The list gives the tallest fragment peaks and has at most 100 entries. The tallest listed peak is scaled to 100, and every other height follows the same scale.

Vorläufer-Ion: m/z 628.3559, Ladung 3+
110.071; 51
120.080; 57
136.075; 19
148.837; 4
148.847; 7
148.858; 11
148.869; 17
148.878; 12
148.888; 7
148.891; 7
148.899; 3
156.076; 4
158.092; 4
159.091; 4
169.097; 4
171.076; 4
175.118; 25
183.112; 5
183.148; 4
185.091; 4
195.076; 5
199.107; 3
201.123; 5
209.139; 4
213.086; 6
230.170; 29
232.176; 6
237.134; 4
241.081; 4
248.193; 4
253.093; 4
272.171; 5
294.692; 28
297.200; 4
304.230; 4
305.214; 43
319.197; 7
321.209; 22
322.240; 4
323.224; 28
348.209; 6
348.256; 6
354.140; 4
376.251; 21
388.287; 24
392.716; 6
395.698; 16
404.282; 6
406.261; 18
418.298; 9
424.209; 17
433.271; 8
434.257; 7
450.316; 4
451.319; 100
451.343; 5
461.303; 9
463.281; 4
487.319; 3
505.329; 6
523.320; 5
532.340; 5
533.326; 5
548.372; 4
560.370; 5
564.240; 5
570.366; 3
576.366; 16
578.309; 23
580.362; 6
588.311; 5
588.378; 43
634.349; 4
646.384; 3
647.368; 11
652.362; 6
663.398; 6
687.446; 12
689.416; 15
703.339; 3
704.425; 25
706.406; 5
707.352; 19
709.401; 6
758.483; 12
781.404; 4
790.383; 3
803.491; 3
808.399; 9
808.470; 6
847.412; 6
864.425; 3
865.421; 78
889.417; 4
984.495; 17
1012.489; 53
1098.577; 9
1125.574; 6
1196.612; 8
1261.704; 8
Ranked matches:
#1 [+304.2071]-ASDETGFIAVHK[+304.2071] (99%)
Modified residues: a TMTpro tag on the N-terminus and a TMTpro tag on K12
Formula: C72[13C]14H137N17[15N]4O25
Theoretical neutral mass: 1882.0446 Da
Error: +0.7 ppm
Explained intensity: 50%
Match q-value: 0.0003
Taxon: Mus musculus
Fragment ions:
mz,ion
451.319,y1
865.421,b6
120.080,immonium F
1012.489,b7
110.071,immonium H
305.214,intact tag
588.378,y2
294.692,y2++
578.309,b3
376.251,b1
707.352,b4
984.495,a7
758.483,y4
687.446,y3
808.399,b5
1196.612,b9
847.412,b6-H2O
348.256,a1
1125.574,b8
463.281,b2
209.139,int VH-CO
237.134,int VH
570.366,y2-H2O
790.383,b5-H2O

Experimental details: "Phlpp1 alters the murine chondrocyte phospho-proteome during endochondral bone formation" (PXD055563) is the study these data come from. Organism of origin: Mus musculus. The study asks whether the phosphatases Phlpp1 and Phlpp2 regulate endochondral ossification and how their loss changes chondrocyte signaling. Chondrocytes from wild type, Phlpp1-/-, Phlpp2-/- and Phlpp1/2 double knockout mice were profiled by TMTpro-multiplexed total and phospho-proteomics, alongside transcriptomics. The digesting enzyme was trypsin. Instrument | Orbitrap Fusion Lumos.